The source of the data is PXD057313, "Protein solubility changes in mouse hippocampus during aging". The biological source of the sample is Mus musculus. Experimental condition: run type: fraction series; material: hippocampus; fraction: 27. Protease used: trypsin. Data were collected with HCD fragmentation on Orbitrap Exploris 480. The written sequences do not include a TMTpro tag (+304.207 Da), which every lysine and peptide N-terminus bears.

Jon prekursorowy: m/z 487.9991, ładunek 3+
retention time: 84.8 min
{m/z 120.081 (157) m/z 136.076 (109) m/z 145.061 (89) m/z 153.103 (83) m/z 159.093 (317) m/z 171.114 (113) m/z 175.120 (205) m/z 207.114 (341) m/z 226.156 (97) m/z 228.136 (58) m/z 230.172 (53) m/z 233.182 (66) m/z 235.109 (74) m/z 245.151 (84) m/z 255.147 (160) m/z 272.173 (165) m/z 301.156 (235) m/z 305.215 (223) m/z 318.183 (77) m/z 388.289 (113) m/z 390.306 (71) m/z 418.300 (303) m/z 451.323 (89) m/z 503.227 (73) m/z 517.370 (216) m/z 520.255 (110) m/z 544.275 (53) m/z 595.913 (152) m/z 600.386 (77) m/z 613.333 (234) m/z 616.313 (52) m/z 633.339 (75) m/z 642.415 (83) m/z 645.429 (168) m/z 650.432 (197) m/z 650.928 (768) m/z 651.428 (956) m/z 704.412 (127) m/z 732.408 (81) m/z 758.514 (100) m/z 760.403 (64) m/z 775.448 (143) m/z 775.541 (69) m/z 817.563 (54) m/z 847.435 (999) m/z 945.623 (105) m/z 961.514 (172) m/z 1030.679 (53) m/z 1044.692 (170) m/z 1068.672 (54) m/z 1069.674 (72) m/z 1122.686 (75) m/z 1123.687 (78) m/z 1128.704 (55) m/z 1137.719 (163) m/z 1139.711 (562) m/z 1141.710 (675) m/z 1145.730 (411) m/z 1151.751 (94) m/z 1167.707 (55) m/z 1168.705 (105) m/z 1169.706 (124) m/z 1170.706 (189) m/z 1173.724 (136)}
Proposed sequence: IVQLKPR
ID confidence: firm, 99%
PTMs: only the fixed ones
Chemical formula: C55[13C]14H122N14[15N]4O15
Calculated mass: 1460.9688 Da
Precursor error: +4.5 ppm
Share of listed intensity explained: 18%
Bond coverage: 6 of 6
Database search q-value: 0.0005
Observed mass: 1460.975 Da
Residues the ladder does not order: none
Peak annotations:
y1 175.120
y2-NH3 255.147
y2 272.173
intact tag 305.215
a1 390.306
b1 418.300
b2 517.370
b5^2+ 595.913
b3 645.429
b4 758.514
y4 817.563
y5 945.623
y6 1044.692